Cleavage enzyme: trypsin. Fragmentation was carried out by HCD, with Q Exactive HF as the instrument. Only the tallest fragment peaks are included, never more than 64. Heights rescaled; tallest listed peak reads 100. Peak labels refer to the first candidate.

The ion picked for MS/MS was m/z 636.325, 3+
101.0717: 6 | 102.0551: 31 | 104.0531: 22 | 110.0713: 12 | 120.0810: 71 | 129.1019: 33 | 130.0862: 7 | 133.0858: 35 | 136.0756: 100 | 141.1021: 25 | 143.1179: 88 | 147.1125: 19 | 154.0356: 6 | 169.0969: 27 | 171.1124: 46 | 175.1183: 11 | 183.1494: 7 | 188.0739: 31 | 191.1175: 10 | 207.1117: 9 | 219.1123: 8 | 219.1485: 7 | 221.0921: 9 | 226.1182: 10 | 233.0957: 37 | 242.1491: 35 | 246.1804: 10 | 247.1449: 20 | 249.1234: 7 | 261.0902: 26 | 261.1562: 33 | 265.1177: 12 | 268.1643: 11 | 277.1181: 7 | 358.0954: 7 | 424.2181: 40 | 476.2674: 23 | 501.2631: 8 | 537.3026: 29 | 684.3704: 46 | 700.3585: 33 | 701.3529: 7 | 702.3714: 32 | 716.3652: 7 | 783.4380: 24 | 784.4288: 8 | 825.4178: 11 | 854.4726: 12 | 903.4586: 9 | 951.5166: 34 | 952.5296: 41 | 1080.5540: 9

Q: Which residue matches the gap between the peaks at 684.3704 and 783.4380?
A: The match is valine (V): gap 99.0676, residue mass 99.0684.

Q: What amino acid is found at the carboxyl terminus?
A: Lysine (K)

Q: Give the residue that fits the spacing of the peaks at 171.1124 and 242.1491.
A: They sit 71.0367 apart, and that matches alanine (A) (residue mass 71.0371).

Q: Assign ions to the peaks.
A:
147.11,y1
261.16,y2
424.22,y3
537.30,y4
684.37,y5
783.44,y6
854.47,y7
476.27,y8++
171.11,b2
242.15,b3
129.10,y1-H2O
130.09,y1-NH3
143.12,a2
141.10,int(PA-CO)
169.10,int(PA)
219.15,int(VF-CO)
221.09,int(YG)
247.14,int(VF)
265.12,int(TY)
268.16,int(PAV)
102.06,immonium E
120.08,immonium F
136.08,immonium Y

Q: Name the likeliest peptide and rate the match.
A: GLAYGTTYEPAVFLYNK [secure, 99%]

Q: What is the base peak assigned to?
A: m/z 136.0756 is due to immonium Y, that is, the immonium ion of tyrosine.

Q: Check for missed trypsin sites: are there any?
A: No.